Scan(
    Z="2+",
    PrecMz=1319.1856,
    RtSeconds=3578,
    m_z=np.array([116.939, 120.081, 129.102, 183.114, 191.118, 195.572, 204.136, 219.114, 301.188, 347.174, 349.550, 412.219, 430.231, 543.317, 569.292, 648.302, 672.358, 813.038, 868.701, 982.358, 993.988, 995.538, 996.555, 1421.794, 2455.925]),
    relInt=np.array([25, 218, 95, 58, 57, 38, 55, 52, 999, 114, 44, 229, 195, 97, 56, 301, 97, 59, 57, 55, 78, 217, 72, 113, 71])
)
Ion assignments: y3 301.188, b6 648.302, y4-H2O 412.219, immonium F 120.081, y18 2+ 995.538, y4 430.231, b3 347.174, y12 1421.794, y5 543.317, y6 672.358, y1-H2O 129.102, a2 191.118, internal-PTVGVD 569.292, y2 204.136, b2 219.114
Interpretation: FAQVSDPTVGVDFFSRLVEIEPGK (confidence 90%)
Elemental formula: C121H185N29O37 | Intensity explained: 84% | Protein: Ras-related protein Rab-39B (RAB39B, Q96DA2) | Position in protein: 33-56 | Precursor neutral mass: 2636.357 Da | Residues the ladder does not order: F1-A2, V4-D6, P7-D12, F13-V18, G23-K24

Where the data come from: Derived from Homo sapiens. Protease: trypsin. Fragmentation by HCD.